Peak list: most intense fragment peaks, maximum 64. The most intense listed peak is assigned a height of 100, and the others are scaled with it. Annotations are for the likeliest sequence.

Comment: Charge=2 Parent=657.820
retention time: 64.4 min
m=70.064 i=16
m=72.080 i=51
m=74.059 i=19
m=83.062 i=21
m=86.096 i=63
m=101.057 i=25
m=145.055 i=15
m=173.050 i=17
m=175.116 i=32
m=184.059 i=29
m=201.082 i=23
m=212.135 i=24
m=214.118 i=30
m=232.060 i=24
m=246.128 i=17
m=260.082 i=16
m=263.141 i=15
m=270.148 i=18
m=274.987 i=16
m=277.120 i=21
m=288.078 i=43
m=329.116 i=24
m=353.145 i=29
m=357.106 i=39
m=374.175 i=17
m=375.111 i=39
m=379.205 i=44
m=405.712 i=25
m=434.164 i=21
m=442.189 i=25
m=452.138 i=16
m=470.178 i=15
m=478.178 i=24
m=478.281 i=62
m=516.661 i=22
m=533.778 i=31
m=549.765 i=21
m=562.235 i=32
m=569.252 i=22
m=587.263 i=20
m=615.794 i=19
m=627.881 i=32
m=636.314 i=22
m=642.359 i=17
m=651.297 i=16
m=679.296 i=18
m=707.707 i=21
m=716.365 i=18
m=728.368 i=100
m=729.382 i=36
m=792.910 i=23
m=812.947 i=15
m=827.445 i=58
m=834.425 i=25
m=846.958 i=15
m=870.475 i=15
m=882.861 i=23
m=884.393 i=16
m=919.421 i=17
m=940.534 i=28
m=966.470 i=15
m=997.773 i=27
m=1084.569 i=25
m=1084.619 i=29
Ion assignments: 175.116 = y1, 379.205 = y3, 478.281 = y4, 728.368 = y6, 827.445 = y7, 940.534 = y8, 1084.569 = y10, 288.078 = b3, 375.111 = b4, 587.263 = b6, 405.712 = y7-NH3²⁺, 533.778 = y10-H2O²⁺, 357.106 = b4-H2O, 470.178 = b5-H2O, 569.252 = b6-H2O, 260.082 = a3, 72.080 = V immonium, 86.096 = L/I immonium
Peptide matches:
1. DDGSLVSYVGFR (very strong)
Modified residues: none
Molecular formula: C58H87N15O20
Bond coverage: 8 of 11
Protein match: Glutamate dehydrogenase (L484_017087, W9S9M7)
Protein positions: 44-55

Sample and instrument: The sample material stems from Morus alba. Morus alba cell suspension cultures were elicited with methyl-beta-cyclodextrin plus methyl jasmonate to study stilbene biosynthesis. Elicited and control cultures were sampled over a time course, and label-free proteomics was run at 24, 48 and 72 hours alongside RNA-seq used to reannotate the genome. Sample conditions: material: suspension culture cells; extract: total protein, phenol extraction, tryptic digest; time: 72 h. Proteins were digested with trypsin. Instrument used: 6550 iFunnel Q-TOF LC/MS. Fragmentation used: CID.